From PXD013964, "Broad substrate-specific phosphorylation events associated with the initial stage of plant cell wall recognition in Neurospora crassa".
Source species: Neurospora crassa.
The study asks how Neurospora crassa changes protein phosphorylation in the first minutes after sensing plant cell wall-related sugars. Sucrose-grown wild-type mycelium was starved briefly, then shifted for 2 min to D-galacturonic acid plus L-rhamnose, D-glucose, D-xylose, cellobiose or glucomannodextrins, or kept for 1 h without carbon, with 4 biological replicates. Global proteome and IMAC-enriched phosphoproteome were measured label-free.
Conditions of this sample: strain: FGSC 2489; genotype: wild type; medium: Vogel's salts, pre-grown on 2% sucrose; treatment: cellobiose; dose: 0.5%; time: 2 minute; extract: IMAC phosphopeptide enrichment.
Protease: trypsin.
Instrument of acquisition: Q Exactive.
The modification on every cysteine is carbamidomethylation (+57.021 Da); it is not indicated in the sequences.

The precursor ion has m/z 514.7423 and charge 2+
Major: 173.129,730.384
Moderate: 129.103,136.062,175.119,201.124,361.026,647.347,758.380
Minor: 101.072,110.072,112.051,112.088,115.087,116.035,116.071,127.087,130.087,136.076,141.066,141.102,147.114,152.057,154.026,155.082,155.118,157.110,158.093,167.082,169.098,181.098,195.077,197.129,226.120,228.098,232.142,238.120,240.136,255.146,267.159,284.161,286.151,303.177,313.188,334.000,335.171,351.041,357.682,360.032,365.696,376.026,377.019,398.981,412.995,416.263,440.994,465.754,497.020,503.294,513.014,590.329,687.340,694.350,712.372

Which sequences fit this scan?
SLT(+79.97)GSSLQR
Match confidence: very high

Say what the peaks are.
- imm(Q), 101.07
- imm(R-17), 112.09
- y1-18, 157.11
- y1-17, 158.09
- a2, 173.13
- y1, 175.12
- b2, 201.12
- b3-98, 284.16
- y2-17, 286.15
- y2, 303.18
- y7-98(2+), 365.70
- y3, 416.26
- prec-98(2+), 465.75
- y4, 503.29
- y5, 590.33
- y6, 647.35
- y7-98, 730.38

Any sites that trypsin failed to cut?
No, none.

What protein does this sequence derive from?
Phospholipid-binding protein (NCU02026, Q1K923), residues 558 to 566.